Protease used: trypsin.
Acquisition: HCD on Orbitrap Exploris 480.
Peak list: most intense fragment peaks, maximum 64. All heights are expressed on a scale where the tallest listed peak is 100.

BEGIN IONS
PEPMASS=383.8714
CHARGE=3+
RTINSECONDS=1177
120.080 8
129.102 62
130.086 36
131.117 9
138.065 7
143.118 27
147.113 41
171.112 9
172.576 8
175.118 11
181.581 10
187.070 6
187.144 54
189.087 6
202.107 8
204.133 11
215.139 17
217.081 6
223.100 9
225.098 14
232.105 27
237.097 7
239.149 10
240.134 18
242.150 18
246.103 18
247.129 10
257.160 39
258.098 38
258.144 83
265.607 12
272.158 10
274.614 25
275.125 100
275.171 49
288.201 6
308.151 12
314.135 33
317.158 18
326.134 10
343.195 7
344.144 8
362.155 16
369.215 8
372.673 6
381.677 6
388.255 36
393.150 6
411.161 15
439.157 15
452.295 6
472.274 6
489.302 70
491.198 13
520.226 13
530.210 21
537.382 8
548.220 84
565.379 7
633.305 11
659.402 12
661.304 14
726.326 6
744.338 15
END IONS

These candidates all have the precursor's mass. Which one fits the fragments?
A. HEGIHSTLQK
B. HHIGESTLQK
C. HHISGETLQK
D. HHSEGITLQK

Option D, HHSEGITLQK. The number of matched b and y ions is 6 for A, 8 for B, 8 for C and 15 for D.

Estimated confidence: 0.99
Fragment annotation:
m/z 275.125: b(2)
m/z 548.220: b(5)
m/z 258.144: y(2)-NH3
m/z 489.302: y(4)
m/z 129.102: y(1)-H2O
m/z 187.144: internal IT-CO
m/z 275.171: y(2)
m/z 147.113: y(1)
m/z 257.160: y(2)-H2O
m/z 130.086: y(1)-NH3
m/z 388.255: y(3)
m/z 143.118: internal GI-CO
m/z 274.614: b(5)²⁺
m/z 530.210: b(5)-H2O
m/z 246.103: b(4)²⁺
m/z 242.150: internal LQ
m/z 215.139: internal IT
m/z 362.155: b(3)
m/z 744.338: b(7)-H2O
m/z 411.161: internal HSEG
m/z 225.098: internal HS
m/z 661.304: b(6)
m/z 520.226: a(5)
m/z 491.198: b(4)
m/z 265.607: b(5)-H2O²⁺
m/z 659.402: y(6)
m/z 633.305: a(6)
m/z 181.581: b(3)²⁺
m/z 247.129: a(2)
m/z 272.158: internal GIT
m/z 171.112: internal GI
m/z 172.576: b(3)-H2O²⁺
m/z 344.144: b(3)-H2O
m/z 138.065: b(2)²⁺
m/z 343.195: internal TLQ
m/z 237.097: b(4)-H2O²⁺
m/z 381.677: b(7)²⁺
m/z 189.087: internal SE-CO
m/z 472.274: y(4)-NH3
m/z 372.673: b(7)-H2O²⁺
m/z 187.070: internal EG
m/z 217.081: internal SE